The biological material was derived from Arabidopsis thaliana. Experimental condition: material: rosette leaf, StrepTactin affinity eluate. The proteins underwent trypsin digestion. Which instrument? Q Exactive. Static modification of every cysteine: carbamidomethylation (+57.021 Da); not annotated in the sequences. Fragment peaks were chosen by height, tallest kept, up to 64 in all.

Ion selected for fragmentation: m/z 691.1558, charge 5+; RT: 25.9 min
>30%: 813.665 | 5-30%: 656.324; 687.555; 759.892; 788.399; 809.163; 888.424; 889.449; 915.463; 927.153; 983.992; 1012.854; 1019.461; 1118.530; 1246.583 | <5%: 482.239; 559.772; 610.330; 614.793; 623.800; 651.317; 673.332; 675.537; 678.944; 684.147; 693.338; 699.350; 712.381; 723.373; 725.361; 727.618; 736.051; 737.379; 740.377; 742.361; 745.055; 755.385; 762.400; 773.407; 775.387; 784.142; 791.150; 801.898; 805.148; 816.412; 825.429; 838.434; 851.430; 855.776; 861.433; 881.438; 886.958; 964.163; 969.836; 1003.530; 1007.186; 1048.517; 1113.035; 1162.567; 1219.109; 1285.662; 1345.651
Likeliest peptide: TVTNEQLTKLVEEHGAVEKVQVMYDKYSGR
Match confidence: 99%
Formula: C150H243N41O50S
Share of listed intensity explained: 48%
Bond coverage: 23 of 29
Order taken from the database: T1-N4, Y27-R30
Peak annotations:
y4 482.239
y9^2 559.772
y5 610.330
y10-H2O^2 614.793
y10^2 623.800
y17^3 656.324
y11^2 673.332
prec-H2O^5 687.555
y18^3 699.350
y6 725.361
b20^3 736.051
y12^2 737.379
y19^3 742.361
y20^3 775.387
y13^2 801.898
y14^2 851.430
y22^3 855.776
y15^2 886.958
y7 888.424
y23^3 889.449
y16^2 915.463
y24^3 927.153
y25^3 969.836
y17^2 983.992
y26^3 1012.854
y8 1019.461
y18^2 1048.517
y19^2 1113.035
y9 1118.530
y20^2 1162.567
y21^2 1219.109
y10 1246.583
y11 1345.651